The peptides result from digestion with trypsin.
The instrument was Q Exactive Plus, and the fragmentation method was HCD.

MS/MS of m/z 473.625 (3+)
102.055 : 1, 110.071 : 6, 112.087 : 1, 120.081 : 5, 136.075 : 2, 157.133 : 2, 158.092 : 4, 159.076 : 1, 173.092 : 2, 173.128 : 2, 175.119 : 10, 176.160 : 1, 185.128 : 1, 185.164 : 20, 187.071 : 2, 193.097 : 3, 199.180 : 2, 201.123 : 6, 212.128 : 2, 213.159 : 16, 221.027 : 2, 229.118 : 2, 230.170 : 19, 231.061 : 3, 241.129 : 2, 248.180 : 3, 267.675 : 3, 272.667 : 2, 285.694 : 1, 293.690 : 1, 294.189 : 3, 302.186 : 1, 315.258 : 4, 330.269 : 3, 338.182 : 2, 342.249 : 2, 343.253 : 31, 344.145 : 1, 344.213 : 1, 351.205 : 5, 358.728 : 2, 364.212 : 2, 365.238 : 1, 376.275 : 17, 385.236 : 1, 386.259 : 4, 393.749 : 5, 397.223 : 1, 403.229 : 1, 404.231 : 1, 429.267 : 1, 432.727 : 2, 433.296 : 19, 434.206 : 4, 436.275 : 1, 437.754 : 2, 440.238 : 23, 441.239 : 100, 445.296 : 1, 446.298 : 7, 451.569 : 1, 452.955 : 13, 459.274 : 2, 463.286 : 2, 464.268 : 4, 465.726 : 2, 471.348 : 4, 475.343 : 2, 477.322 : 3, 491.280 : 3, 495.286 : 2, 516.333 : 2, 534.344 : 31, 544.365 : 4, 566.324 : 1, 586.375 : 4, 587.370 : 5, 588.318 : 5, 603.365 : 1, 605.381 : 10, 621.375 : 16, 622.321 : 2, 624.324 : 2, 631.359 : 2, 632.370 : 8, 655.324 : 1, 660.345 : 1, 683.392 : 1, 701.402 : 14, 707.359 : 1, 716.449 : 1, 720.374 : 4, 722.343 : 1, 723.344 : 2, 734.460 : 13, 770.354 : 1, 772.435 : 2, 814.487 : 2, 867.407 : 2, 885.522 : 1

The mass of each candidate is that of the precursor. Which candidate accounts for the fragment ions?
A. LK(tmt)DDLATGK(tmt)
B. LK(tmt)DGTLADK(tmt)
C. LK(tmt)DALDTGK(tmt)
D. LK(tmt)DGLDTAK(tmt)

A

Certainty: confident, 99%
Fragment annotation: cleaved tag at 230.170 | y3++ at 267.675 | b3++ at 293.690 | y4-H2O++ at 294.189 | DDL internal at 344.145 | b4++ at 351.205 | y1 at 376.275 | y2 at 433.296 | b2 at 471.348 | y3-H2O at 516.333 | y3 at 534.344 | b3 at 586.375 | y4-H2O at 587.370 | K(tmt)DD internal at 588.318 | y4 at 605.381 | b4-H2O at 683.392 | b4 at 701.402 | b5 at 814.487 | b6 at 885.522